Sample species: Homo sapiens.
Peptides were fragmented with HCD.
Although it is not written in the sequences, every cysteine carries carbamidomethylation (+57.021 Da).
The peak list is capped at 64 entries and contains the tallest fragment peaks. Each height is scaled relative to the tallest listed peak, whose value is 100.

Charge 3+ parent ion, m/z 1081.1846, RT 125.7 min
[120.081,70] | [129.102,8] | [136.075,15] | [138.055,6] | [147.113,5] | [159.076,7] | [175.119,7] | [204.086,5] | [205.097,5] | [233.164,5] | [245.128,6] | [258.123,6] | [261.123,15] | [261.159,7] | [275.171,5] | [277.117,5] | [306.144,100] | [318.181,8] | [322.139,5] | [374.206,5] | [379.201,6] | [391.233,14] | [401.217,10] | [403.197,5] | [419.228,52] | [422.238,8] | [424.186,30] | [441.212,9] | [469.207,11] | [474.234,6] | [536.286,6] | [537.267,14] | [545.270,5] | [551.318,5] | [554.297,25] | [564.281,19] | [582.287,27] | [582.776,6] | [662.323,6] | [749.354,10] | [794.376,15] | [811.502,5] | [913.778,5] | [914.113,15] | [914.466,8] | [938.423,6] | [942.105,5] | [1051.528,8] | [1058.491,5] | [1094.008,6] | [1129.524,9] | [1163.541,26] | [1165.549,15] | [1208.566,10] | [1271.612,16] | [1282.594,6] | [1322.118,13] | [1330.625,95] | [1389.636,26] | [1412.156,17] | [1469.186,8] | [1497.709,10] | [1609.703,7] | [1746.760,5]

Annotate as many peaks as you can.
  120.081 imm(F)
  136.075 imm(Y)
  159.076 b2
  175.119 y1
  205.097 int(GF)
  233.164 int(FL-CO)
  245.128 int(PF)
  261.123 int(YP)
  261.159 int(FL)
  306.144 b3
  318.181 int(GFL)
  322.139 int(YAS)
  374.206 int(LYP)
  391.233 a4
  401.217 b4-H2O
  403.197 int(PFSA)
  419.228 b4
  441.212 y9^2
  474.234 int(PFSAA)
  545.270 int(PFSAAA)
  554.297 a5
  564.281 b5-H2O
  582.287 b5
  794.376 y8
  938.423 y10
  1058.491 y21^2
  1094.008 y22^2
  1129.524 y23^2
  1163.541 y13
  1208.566 y25^2
  1322.118 y27-NH3^2
  1330.625 y27^2
  1389.636 y15
  1412.156 y28^2

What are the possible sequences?
TGFLYPFSAAALQQHGYPEPGAGSPGSGYASR, probability 0.99

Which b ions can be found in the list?
b2, b3, b4 and b5.

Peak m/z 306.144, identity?
m/z 306.144 is identified as b3, representing the first 3 residues (TGF), charge 1+.

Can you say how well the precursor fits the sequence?
Using the theoretical m/z of 1081.1828, one obtains an error of +1.7 ppm.

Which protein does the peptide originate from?
Collagen alpha-1(XXVI) chain (COL26A1, Q96A83), residues 21 to 52.